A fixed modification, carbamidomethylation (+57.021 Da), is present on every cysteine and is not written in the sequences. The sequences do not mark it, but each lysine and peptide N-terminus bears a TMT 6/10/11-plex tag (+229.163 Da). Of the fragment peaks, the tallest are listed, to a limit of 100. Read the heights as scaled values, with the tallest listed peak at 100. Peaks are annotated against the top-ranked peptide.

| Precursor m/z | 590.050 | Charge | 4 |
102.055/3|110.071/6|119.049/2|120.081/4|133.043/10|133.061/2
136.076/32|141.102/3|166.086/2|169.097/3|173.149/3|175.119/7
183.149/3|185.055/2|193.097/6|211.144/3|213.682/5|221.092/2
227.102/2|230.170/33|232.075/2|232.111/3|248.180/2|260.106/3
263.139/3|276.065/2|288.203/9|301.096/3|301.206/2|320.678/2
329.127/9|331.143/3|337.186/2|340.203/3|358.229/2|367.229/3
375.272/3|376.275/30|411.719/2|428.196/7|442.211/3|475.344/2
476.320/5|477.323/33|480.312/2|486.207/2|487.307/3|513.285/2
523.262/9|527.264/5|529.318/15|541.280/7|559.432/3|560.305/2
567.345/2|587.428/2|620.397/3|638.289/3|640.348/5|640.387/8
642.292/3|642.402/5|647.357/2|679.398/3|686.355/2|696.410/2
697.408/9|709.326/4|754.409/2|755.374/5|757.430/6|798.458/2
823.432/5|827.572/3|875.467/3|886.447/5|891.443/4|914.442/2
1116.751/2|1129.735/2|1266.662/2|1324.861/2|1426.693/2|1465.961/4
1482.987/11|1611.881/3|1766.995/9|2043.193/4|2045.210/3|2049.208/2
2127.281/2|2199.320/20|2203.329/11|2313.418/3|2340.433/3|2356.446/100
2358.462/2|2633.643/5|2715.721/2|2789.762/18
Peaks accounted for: y1 +R at 175.119; y4 +GYQ at 523.262; y5 +D at 638.289; y6 +A at 709.326; y9 +KEA at 1266.662; y10 +C at 1426.693; b1 +A at 301.206; b3 +LD at 529.318; b4 +L at 642.402; b5 +D at 757.430; E immonium at 102.055; C(cam) immonium at 133.043; Y immonium at 136.076; cleaved tag at 230.170
Interpretation: ALDLDSSCKEAADGYQR (90%)
Mods: only the fixed ones; Chemical formula: C93[13C]8H163N25[15N]2O35S; Explained intensity: 21%; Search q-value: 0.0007; From protein: Stress-induced-phosphoprotein 1 (STIP1, P31948); Location: 454-470; Protein's organism: Homo sapiens; Observed mass: 2356.171 Da; Stretches of unproven order: L2-D3, K9-A11, G14-Q16

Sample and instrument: Origin (species): Homo sapiens. Experimental condition: material: esophageal biopsy; multiplexed: Barrett's esophagus, paired adjacent normal and non-Barrett's control biopsies. Protease: trypsin. The mass spectrometer was Q Exactive HF-X. The peak lists were processed by MaxQuant, which moves fragments of known charge to their 1+ m/z.